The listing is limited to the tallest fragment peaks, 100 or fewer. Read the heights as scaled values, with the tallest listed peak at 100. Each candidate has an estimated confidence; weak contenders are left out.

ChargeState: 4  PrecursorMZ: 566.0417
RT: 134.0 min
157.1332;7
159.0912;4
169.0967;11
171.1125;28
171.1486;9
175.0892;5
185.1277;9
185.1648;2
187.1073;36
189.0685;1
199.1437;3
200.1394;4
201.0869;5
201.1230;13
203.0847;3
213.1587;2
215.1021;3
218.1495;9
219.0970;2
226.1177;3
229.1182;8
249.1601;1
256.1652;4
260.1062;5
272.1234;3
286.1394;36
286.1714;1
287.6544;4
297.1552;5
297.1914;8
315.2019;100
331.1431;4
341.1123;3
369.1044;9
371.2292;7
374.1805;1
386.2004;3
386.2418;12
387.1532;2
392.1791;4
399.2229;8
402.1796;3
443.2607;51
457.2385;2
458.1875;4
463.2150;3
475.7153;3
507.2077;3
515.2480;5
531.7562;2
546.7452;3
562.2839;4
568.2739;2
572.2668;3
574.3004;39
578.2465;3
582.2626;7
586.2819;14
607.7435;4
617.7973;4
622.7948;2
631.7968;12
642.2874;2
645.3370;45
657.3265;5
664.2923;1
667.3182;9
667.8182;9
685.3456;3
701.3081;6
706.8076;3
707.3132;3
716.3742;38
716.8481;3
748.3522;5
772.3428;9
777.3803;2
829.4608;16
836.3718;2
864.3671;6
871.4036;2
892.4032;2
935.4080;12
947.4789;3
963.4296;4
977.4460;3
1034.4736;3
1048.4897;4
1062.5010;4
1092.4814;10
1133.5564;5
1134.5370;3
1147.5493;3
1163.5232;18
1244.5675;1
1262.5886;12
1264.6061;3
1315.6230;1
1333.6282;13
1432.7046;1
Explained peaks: internal LA-CO 157.1332, internal AP 169.0967, b2 171.1125, internal AM-CO 175.0892, internal LA 185.1277, internal VL-CO 185.1648, internal VD-CO 187.1073, internal MG 189.0685, y2-H2O 200.1394, internal AE 201.0869, y2-NH3 201.1230, internal AM 203.0847, internal VL 213.1587, internal VD 215.1021, y2 218.1495, internal GAP 226.1177, internal DL 229.1182, internal LAA 256.1652, internal AMG 260.1062, internal AEA 272.1234, b3 286.1394, y6++ 287.6544, internal GAPA 297.1552, y3-H2O 297.1914, y3 315.2019, internal AAMG 331.1431, a4 371.2292, internal DAKA 386.2004, y4 386.2418, internal ADAE 387.1532, internal DLY 392.1791, b4 399.2229, y5 443.2607, internal LYDA 463.2150, internal DLYD 507.2077, b10++ 531.7562, b5 562.2839, y6 574.3004, b12-H2O++ 622.7948, b12++ 631.7968, y7 645.3370, b13++ 667.3182, b13++ isotope 667.8182, y8 716.3742, b14++ 716.8481, b7 748.3522, y9 829.4608, b9 947.4789, b10 1062.5010, b11 1133.5564, b12-H2O 1244.5675, b12 1262.5886, b13-H2O 1315.6230, b13 1333.6282, b14 1432.7046
Sequence: AVDLYDAKADAEAVLAAMGAPAK - 99%
Formula: C99H161N25O33S; Calculated mass: 2260.1409 Da; Matched intensity: 76%; Bonds covered: 18 of 22; From protein: Phenylalanine--tRNA ligase beta subunit (pheT, Q5LMS3); Location: 609-631

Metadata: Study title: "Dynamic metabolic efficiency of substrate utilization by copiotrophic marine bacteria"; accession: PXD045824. The study's record names Alteromonas macleodii and Ruegeria pomeroyi DSS-3. Sample conditions: strain: DSS-3; material: cells; medium: acetate. The digest was prepared with trypsin. MS/MS acquired on Orbitrap Fusion.